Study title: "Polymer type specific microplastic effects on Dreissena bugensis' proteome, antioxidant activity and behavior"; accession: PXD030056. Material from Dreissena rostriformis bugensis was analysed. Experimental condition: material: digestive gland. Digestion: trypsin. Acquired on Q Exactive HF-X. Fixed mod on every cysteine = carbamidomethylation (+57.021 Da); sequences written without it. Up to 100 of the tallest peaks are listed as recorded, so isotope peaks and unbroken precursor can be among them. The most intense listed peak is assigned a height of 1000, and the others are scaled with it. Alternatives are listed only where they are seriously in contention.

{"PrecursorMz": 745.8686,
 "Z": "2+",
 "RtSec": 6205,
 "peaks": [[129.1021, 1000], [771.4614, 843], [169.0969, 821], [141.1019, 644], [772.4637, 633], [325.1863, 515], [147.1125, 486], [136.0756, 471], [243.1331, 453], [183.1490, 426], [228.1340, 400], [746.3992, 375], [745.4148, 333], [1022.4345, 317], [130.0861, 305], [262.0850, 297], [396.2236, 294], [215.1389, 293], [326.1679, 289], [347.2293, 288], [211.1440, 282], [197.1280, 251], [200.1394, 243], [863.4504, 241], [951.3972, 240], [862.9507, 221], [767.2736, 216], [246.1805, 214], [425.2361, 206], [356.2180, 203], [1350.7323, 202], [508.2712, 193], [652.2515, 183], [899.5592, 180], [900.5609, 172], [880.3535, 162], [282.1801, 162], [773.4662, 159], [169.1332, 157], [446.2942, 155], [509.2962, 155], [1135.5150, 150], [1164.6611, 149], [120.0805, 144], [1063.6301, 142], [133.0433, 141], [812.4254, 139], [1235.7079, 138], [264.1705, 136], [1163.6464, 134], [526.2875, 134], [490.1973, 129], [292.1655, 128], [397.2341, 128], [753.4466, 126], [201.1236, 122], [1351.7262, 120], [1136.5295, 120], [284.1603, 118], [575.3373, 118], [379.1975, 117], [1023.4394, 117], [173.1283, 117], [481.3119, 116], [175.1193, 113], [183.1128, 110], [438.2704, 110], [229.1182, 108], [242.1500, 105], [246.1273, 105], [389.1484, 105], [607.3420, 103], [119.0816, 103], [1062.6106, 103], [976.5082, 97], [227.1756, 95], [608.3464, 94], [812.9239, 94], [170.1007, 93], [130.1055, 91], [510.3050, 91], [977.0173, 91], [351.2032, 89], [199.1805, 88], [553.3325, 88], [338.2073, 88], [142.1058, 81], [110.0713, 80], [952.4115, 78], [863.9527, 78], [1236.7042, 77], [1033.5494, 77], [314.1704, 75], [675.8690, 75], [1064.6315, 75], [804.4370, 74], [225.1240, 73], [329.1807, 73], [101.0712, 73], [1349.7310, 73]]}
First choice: ELLLAAIDCCNAK
How sure: medium
Other possibilities: ELLIAAIDCCNAK [very low]
Neutral mass: 1489.723 Da
Matched peaks for the leading candidate: 129.1021 y1-18 | 130.0861 y1-17 | 130.1055 y1-18 M+1 | 133.0433 imm C(cam) | 147.1125 y1 | 200.1394 y2-18 | 201.1236 y2-17 | 215.1389 a2 | 225.1240 b2-18 | 243.1331 b2 | 338.2073 b3-18 | 356.2180 b3 | 652.2515 y5 | 767.2736 y6 | 880.3535 y7 | 951.3972 y8 | 1022.4345 y9 | 1023.4394 y9 M+1 | 1135.5150 y10